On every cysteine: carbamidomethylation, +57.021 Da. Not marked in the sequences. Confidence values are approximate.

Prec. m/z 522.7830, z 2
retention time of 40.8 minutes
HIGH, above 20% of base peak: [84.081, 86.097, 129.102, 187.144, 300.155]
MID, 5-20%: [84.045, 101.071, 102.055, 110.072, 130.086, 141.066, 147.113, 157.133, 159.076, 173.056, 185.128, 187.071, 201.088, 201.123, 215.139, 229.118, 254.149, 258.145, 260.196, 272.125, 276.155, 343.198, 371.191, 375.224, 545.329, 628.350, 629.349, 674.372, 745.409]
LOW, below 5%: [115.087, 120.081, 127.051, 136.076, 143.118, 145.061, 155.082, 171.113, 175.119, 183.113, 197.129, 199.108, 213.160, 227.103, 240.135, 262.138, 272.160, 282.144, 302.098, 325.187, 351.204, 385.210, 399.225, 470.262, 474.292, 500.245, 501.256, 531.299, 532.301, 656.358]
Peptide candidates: {"ADLAEAVVEK": "99%"}
PTMs: none; Monoisotopic mass: 1043.5499 Da; Mass error: +1.5 ppm; Explained intensity: 71%; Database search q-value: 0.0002; From protein: Integration host factor subunit alpha (ihfA, A0A1I7NE67); Measured neutral mass: 1043.551 Da
Peak identities: immonium L/I 86.097 | y1-H2O 129.102 | immonium K-NH3 84.081 | b3 300.155 | y1 147.113 | y3 375.224 | y7 745.409 | internal AEA 272.125 | internal DL-CO 201.123 | b2 187.071 | y6 674.372 | b4 371.191 | internal AE 201.088 | y2-H2O 258.145 | y2 276.155 | a2 159.076 | y1-NH3 130.086 | immonium E 102.055 | y5 545.329 | internal LA-CO 157.133 | internal LA 185.128 | internal DL 229.118 | a4 343.198 | immonium E-H2O 84.045 | b3-H2O 282.144 | y4 474.292 | internal AV-CO 143.118 | internal AV 171.113 | internal LAEA 385.210 | internal EAVV 399.225 | a3 272.160 | y6-H2O 656.358

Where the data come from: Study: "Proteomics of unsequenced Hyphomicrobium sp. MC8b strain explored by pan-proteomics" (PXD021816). This one is from Hyphomicrobium sp. MC8b. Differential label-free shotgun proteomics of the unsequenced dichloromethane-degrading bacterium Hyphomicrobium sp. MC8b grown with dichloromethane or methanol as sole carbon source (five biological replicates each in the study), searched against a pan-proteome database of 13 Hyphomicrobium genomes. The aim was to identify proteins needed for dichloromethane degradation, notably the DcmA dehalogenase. The digestion used trypsin. Instrument for these spectra: Q Exactive HF.